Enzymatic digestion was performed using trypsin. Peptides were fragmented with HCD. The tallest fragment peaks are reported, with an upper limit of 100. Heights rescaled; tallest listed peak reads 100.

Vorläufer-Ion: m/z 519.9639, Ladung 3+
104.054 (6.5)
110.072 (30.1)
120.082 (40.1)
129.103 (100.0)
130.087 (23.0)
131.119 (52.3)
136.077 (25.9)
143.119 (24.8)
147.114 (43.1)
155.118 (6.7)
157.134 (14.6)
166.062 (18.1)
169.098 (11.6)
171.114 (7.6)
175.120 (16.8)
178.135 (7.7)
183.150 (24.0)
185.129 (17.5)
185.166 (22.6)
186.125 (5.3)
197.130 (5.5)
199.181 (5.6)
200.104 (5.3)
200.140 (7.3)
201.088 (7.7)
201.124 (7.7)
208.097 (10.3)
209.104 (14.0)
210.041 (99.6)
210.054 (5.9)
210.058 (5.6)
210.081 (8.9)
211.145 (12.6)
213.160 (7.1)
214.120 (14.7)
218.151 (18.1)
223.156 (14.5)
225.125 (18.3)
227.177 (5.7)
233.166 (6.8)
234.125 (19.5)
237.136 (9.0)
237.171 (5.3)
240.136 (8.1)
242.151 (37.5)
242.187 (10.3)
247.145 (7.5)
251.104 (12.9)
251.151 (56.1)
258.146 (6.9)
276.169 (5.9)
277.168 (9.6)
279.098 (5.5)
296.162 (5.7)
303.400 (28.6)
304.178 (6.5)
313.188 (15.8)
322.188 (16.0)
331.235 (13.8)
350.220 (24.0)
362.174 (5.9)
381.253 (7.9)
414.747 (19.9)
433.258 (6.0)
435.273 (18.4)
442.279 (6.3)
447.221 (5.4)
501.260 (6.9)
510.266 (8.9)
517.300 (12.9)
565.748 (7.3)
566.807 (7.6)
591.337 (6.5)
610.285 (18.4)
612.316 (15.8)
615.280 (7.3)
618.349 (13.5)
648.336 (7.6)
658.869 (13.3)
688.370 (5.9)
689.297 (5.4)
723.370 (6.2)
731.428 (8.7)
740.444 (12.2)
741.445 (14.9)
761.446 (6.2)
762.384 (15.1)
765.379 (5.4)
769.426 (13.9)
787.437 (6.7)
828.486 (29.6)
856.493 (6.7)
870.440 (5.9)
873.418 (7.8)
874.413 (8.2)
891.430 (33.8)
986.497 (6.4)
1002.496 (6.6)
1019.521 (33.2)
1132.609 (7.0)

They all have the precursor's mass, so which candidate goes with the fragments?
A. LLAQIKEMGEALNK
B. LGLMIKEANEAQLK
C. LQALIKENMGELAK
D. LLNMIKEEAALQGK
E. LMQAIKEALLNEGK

Candidate C.

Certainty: almost certain, 99%
Fragment assignments: 147.114 (y1 +K); 218.151 (y2 +A); 331.235 (y3 +L); 517.300 (y5 +GE); 648.336 (y6 +M); 762.384 (y7 +N); 891.430 (y8 +E); 1019.521 (y9 +K); 510.266 (y9(2+)); 1132.609 (y10 +I); 566.807 (y10(2+)); 658.869 (y12(2+) +AL); 242.151 (b2 +LQ); 313.188 (b3 +A); 129.103 (y1-H2O); 130.087 (y1-NH3); 200.140 (y2-H2O); 201.124 (y2-NH3); 873.418 (y8-H2O); 1002.496 (y9-NH3); 501.260 (y9-H2O(2+)); 225.125 (b2-NH3); 296.162 (b3-NH3); 104.054 (imm(M))